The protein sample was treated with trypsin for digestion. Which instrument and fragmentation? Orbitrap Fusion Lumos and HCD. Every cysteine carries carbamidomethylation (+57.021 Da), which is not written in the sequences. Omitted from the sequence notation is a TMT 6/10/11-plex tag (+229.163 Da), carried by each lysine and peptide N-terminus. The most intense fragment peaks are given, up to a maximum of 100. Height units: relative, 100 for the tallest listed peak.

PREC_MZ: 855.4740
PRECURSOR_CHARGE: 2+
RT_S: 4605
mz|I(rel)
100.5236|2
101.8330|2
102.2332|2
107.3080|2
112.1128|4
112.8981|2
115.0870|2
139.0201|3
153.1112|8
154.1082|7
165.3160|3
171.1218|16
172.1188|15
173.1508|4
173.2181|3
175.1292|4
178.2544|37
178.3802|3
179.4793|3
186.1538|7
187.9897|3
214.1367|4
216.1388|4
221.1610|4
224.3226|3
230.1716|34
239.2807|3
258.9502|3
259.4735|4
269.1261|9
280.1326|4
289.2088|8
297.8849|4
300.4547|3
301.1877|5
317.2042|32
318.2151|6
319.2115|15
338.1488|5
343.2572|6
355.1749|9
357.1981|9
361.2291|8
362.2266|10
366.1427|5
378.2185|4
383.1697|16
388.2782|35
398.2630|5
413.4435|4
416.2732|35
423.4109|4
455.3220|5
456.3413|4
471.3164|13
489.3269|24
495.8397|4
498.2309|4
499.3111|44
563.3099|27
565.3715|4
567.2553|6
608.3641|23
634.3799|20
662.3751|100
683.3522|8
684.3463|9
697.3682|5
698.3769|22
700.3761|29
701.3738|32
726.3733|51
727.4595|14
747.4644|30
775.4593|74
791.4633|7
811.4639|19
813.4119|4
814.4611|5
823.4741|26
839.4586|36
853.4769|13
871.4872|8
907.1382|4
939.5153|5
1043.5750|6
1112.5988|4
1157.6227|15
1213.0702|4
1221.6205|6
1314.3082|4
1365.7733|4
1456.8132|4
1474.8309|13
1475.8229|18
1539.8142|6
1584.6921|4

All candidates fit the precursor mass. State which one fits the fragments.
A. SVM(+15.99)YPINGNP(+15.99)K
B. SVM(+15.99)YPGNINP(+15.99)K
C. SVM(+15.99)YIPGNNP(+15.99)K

Choose C, SVM(+15.99)YIPGNNP(+15.99)K.

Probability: 90%
Matched peaks: 662.3751 -> b4-64; 775.4593 -> b5-64; 726.3733 -> b4; 499.3111 -> b3-64; 839.4586 -> b5; 388.2782 -> a2; 416.2732 -> b2; 230.1716 -> whole tag; 317.2042 -> b1; 563.3099 -> b3; 823.4741 -> precursor-64^2; 489.3269 -> y2; 698.3769 -> a4; 811.4639 -> a5; 383.1697 -> int PGNN; 1157.6227 -> b9-64; 471.3164 -> y2-18; 269.1261 -> int PGN; 871.4872 -> y6; 289.2088 -> a1; 1043.5750 -> b8-64; 1221.6205 -> b9; 697.3682 -> y10^2; 398.2630 -> b2-18